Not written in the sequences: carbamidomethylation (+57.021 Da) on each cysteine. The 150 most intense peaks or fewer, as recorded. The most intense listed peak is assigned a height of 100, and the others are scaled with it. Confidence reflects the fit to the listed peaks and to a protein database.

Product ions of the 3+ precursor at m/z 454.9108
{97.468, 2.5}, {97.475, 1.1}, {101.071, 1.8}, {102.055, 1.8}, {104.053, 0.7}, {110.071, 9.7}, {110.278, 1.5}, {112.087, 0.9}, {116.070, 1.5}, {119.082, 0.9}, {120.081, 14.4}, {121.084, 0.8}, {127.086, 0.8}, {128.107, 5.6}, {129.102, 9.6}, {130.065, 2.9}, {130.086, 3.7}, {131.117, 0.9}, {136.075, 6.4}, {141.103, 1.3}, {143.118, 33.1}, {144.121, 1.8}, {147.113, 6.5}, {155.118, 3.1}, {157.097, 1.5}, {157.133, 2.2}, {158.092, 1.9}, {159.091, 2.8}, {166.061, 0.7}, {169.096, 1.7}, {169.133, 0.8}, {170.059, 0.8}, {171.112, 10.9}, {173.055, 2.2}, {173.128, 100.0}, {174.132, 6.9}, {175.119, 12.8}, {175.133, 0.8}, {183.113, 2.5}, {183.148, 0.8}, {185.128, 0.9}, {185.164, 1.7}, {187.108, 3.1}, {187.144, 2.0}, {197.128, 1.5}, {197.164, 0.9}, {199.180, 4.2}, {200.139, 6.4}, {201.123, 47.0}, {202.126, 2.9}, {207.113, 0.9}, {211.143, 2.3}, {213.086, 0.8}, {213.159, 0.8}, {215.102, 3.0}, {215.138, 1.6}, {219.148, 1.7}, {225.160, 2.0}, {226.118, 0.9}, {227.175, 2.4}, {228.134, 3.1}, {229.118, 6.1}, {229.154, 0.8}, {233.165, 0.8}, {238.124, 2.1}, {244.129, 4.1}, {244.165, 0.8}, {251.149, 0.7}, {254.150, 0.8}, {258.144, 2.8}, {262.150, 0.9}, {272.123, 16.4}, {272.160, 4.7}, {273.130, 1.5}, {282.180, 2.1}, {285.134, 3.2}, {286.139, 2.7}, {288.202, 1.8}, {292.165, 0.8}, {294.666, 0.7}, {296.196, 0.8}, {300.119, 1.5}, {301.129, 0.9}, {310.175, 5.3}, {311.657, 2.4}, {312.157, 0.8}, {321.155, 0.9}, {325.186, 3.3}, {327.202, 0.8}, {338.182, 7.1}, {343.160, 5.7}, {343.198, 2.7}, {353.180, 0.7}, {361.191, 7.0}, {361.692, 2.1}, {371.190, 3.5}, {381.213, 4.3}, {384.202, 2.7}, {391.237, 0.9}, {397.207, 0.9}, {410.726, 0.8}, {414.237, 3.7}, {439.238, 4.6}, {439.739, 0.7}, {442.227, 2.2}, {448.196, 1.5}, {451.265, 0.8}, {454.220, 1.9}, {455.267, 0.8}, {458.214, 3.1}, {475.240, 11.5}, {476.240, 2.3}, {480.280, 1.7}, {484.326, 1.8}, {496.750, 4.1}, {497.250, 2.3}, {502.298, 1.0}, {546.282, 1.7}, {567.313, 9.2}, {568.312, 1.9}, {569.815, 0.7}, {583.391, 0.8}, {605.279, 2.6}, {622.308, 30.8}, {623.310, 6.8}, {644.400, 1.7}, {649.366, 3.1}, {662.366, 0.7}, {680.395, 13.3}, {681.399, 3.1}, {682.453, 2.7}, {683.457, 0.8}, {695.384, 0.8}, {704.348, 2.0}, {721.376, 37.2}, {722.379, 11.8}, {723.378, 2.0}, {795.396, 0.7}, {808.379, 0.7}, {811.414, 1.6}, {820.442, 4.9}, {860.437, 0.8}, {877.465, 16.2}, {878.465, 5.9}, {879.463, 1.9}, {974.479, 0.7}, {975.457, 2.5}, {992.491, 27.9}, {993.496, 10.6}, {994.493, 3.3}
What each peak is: 110.071 -> immonium H; 112.087 -> immonium R-NH3; 120.081 -> immonium F; 121.084 -> immonium F isotope; 129.102 -> int GV-CO; 136.075 -> immonium Y; 143.118 -> int AV-CO; 144.121 -> int AV-CO isotope; 157.097 -> int GV; 157.133 -> int LA-CO; 158.092 -> y1-NH3; 171.112 -> int AV; 173.055 -> int DG; 173.128 -> a2; 174.132 -> a2 isotope; 175.119 -> y1; 175.133 -> a2 2nd isotope; 183.113 -> b2-H2O; 185.128 -> int LA; 187.108 -> int VD-CO; 201.123 -> b2; 202.126 -> b2 isotope; 215.102 -> int VD; 238.124 -> y3++; 244.165 -> a3; 254.150 -> b3-H2O; 272.123 -> int VDG; 272.160 -> b3; 273.130 -> int VDG isotope; 285.134 -> int FH; 286.139 -> int AVD; 301.129 -> int HY; 311.657 -> y4++; 312.157 -> y4++ isotope; 321.155 -> y2-NH3; 338.182 -> y2; 343.160 -> int AVDG; 361.191 -> y5++; 361.692 -> y5++ isotope; 371.190 -> int VDGV; 384.202 -> int VFH; 410.726 -> y6++; 439.238 -> y7++; 439.739 -> y7++ isotope; 448.196 -> int FHY; 458.214 -> y3-NH3; 475.240 -> y3; 476.240 -> y3 isotope; 496.750 -> y8++; 497.250 -> y8++ isotope; 546.282 -> y9++; 605.279 -> y4-NH3; 622.308 -> y4; 623.310 -> y4 isotope; 704.348 -> y5-NH3; 721.376 -> y5; 722.379 -> y5 isotope; 723.378 -> y5 2nd isotope; 820.442 -> y6; 860.437 -> y7-NH3; 877.465 -> y7; 878.465 -> y7 isotope; 879.463 -> y7 2nd isotope; 974.479 -> y8-H2O; 975.457 -> y8-NH3; 992.491 -> y8; 993.496 -> y8 isotope; 994.493 -> y8 2nd isotope
Proposed sequence: SLAVDGVVFHYR
Certainty: high
PTMs: none
Molecular formula: C63H95N17O17
Calculated mass: 1361.7092 Da
Matched intensity: 75%
Cleavages seen: 10 of 11
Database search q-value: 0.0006
Protein's organism: Mus musculus
Neutral mass: 1361.711 Da

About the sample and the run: The sample originates from Mus musculus. Experimental condition: genotype: wild type. Proteins were subjected to digestion with trypsin. Data were collected with HCD fragmentation on Q Exactive Plus.